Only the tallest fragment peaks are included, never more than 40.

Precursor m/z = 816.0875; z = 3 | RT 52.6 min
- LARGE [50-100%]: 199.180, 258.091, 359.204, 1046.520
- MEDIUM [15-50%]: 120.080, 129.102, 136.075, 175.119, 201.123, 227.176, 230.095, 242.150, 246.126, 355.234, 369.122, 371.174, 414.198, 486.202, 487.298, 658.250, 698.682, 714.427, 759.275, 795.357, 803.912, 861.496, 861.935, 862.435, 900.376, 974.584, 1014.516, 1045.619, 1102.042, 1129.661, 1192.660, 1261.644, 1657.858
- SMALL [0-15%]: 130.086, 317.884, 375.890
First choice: LLQPC(cam)IDGDEIM(ox)ALFNLKPSR (99%)
Theoretical neutral mass: 2445.2396 Da
Matched intensity: 68%
Cleavages seen: 11 of 20
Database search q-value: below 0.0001
Stretches of unproven order: P4-D7, G8-I11, N16-L17, P19-S20
Fragment assignments: y1 +R 175.119, y3 +PS 359.204, y4 +K 487.298, y6 +NL 714.427, y7 +F 861.496, y8 +L 974.584, y9 +A 1045.619, y10 +M(ox) 1192.660, y14^2 803.912, y18^2 1046.520, b2 +LL 227.176, b3 +Q 355.234, y15-CH4SO 1657.858, y18-CH4SO^2 1014.516, y19-NH3^2 1102.042, a2 199.180, PC(cam)-CO internal 230.095, LQ internal 242.150, PC(cam) internal 258.091, PC(cam)I internal 371.174, PC(cam)ID internal 486.202, PC(cam)IDGD internal 658.250, imm. F 120.080

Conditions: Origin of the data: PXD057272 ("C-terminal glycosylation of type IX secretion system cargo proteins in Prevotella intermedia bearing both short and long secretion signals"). Derived from Prevotella intermedia ATCC 25611 = DSM 20706. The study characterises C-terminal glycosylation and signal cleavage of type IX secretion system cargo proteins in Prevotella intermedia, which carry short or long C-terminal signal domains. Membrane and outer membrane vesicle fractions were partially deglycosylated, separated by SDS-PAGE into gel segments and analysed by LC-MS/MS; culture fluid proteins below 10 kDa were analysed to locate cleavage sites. Experimental condition: strain: ATCC 25611; medium: brain-heart infusion and tryptic soy broth with hemin, vitamin K and cysteine; time: 24 h growth. The digest was prepared with trypsin. Analysis was carried out on Orbitrap Fusion Lumos.